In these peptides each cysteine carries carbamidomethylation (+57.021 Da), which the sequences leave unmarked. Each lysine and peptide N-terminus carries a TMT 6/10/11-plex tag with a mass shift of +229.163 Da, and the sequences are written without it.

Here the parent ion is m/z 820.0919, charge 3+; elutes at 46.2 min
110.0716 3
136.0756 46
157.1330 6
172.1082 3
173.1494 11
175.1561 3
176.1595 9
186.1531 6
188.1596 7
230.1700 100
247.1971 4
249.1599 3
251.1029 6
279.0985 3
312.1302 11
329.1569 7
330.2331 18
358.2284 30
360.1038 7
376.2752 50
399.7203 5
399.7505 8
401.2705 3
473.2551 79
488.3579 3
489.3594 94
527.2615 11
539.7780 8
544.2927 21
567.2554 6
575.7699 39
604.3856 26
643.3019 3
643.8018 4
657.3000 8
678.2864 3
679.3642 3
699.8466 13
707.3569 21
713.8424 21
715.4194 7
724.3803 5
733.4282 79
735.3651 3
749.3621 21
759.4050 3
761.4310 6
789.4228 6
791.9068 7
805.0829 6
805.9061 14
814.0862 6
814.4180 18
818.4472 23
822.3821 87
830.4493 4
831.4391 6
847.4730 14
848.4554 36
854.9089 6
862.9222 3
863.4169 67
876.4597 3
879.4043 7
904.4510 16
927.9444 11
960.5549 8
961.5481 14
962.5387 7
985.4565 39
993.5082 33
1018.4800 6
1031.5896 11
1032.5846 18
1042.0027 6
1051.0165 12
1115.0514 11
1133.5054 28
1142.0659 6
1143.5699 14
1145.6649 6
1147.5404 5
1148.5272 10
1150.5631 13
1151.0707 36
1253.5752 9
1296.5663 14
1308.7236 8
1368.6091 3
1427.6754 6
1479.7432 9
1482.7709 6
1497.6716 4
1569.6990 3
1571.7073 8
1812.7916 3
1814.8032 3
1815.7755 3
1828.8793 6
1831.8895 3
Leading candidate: QDAYDGRDYIALN[+0.9840]EDLK
Certainty: high, 99%
Chemical formula: C102[13C]8H170N24[15N]2O37
Theoretical neutral mass: 2457.2429 Da
Cleavages seen: 15 of 16
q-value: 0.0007
Observed mass: 2457.254 Da
Fragment assignments:
136.0756	imm(Y)
230.1700	tag ion
251.1029	int YD-28
279.0985	int YD
329.1569	int DGR
330.2331	a1
358.2284	b1
360.1038	int N[+0.9840]ED
376.2752	y1
473.2551	b2
489.3594	y2
527.2615	b3-17
544.2927	b3
567.2554	b8-17^2
575.7699	b8^2
604.3856	y3
657.3000	b9^2
679.3642	a4
707.3569	b4
713.8424	b10^2
715.4194	y4-18
733.4282	y4
749.3621	b11^2
805.9061	b12^2
814.0862	precursor-18^3
814.4180	precursor-17^3
822.3821	b5
830.4493	y5-18
848.4554	y5
854.9089	b13-17^2
863.4169	b13^2
876.4597	y13^2
879.4043	b6
927.9444	b14^2
961.5481	y6
985.4565	b15^2
993.5082	y15^2
1018.4800	b7-17
1032.5846	y7
1042.0027	b16^2
1051.0165	y16^2
1133.5054	b8-17
1145.6649	y8
1296.5663	b9-17
1308.7236	y9

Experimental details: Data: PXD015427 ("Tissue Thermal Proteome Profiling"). Organism: Rattus norvegicus. Enzyme used for proteolysis: trypsin. Data were collected with HCD fragmentation on Q Exactive.